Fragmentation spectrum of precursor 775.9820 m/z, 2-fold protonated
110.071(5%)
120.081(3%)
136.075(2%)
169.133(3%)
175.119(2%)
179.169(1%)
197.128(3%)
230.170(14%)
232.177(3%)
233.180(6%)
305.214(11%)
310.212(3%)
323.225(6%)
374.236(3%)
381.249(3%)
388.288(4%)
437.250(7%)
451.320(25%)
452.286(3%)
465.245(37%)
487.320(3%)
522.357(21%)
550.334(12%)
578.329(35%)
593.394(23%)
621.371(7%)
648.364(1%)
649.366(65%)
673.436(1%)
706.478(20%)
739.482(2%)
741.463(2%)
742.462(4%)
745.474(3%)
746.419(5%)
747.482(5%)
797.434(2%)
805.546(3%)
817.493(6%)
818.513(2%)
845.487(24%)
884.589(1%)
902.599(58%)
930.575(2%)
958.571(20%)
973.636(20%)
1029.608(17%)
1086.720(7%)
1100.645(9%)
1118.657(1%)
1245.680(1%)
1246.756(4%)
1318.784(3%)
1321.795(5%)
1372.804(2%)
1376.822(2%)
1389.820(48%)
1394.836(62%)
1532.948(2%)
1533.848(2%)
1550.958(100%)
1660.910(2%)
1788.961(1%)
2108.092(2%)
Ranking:
* (+304.21)-C(+57.02)IAPVLAAK(+304.21) 99%
Modified residues: a TMTpro tag on the N-terminus, carbamidomethylation on C1 and a TMTpro tag on K9; Elemental formula: C58[13C]14H125N13[15N]4O17S; Bonds covered: 8 of 8; Measured neutral mass: 1549.949 Da; Cleavage: one end was not made by the enzyme
Fragment matches:
110.071(5%) unassigned
120.081(3%) unassigned
136.075(2%) unassigned
169.133(3%) internal PV-CO
175.119(2%) unassigned
179.169(1%) unassigned
197.128(3%) internal PV
230.170(14%) unassigned
232.177(3%) unassigned
233.180(6%) unassigned
305.214(11%) whole tag
310.212(3%) internal PVL
323.225(6%) unassigned
374.236(3%) unassigned
381.249(3%) internal IAPV
388.288(4%) unassigned
437.250(7%) a1
451.320(25%) y1
452.286(3%) internal PVLAA
465.245(37%) b1
487.320(3%) y7(2+)
522.357(21%) y2
550.334(12%) a2
578.329(35%) b2
593.394(23%) y3
621.371(7%) a3
648.364(1%) unassigned
649.366(65%) b3
673.436(1%) unassigned
706.478(20%) y4
739.482(2%) unassigned
741.463(2%) unassigned
742.462(4%) unassigned
745.474(3%) unassigned
746.419(5%) b4
747.482(5%) unassigned
797.434(2%) unassigned
805.546(3%) y5
817.493(6%) a5
818.513(2%) unassigned
845.487(24%) b5
884.589(1%) unassigned
902.599(58%) y6
930.575(2%) a6
958.571(20%) b6
973.636(20%) y7
1029.608(17%) b7
1086.720(7%) y8
1100.645(9%) b8
1118.657(1%) unassigned
1245.680(1%) unassigned
1246.756(4%) unassigned
1318.784(3%) unassigned
1321.795(5%) unassigned
1372.804(2%) unassigned
1376.822(2%) unassigned
1389.820(48%) unassigned
1394.836(62%) unassigned
1532.948(2%) unassigned
1533.848(2%) unassigned
1550.958(100%) prec
1660.910(2%) unassigned
1788.961(1%) unassigned
2108.092(2%) unassigned

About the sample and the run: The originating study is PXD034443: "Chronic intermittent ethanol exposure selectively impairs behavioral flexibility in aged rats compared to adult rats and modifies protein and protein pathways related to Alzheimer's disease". The sample was taken from Rattus norvegicus. The protease used was trypsin. The spectra were recorded on Q Exactive HF.